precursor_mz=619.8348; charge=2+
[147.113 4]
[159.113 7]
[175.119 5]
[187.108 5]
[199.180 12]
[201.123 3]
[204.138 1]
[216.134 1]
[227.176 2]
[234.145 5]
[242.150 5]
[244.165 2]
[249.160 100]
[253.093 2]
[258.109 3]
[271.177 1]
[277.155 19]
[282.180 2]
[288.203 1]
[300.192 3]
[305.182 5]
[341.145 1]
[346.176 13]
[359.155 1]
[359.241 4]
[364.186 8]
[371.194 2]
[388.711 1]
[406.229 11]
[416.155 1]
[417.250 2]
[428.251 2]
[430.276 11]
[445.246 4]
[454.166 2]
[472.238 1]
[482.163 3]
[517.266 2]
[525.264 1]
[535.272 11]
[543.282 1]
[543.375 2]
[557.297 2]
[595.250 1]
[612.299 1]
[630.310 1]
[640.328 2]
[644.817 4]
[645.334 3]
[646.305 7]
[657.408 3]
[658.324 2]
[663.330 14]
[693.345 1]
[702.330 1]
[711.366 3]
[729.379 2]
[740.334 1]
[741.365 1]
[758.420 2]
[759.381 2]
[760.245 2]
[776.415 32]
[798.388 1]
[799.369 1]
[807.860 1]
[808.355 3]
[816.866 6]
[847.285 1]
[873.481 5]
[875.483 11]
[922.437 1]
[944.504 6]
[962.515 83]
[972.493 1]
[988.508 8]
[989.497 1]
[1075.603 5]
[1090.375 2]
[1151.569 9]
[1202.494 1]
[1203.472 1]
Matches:
* YISVLQETASK - 99%
Modified residues: none
Molecular formula: C55H91N13O19
Monoisotopic mass: 1237.6554 Da
Precursor error: -0.3 ppm
Intensity explained: 76%
Backbone bonds with an ion: 10 of 10
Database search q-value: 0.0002
Ion assignments:
249.160 → a2
962.515 → y9
776.415 → y7
277.155 → b2
663.330 → y6
346.176 → b3-18
406.229 → y4
875.483 → y8
535.272 → y5
988.508 → b9-17
364.186 → b3
159.113 → int SV-28
646.305 → y6-17
944.504 → y9-18
242.150 → int LQ
305.182 → y3
234.145 → y2
1075.603 → y10
187.108 → int SV
147.113 → y1
445.246 → b4-18
201.123 → int IS
258.109 → int QE
300.192 → int ISV
517.266 → y5-18
371.194 → int LQE
282.180 → int ISV-18
428.251 → int SVLQ
759.381 → y7-17
359.155 → int QET
216.134 → y2-18
388.711 → y7^2
341.145 → int QET-18
472.238 → int LQET
Apparently also in the isolation window: LIDNDHYDSENIAAIR, charge 3, m/z 620.30; its peaks: y1 175.119, b2 227.176, y2 288.203, y3 359.241, y4 430.276, y6 657.408, y8 873.481, y10 1151.569, b10 1202.494

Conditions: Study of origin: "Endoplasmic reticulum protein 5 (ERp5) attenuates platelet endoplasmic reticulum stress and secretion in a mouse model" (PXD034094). The analysed material came from Mus musculus. The sample: genotype: wild type; material: platelet releasate; treatment: thrombin 0.5 U/ml; time: 5 min; sex: male. Protein digestion was performed with trypsin. Acquisition details: instrument Q Exactive HF, fragmentation HCD.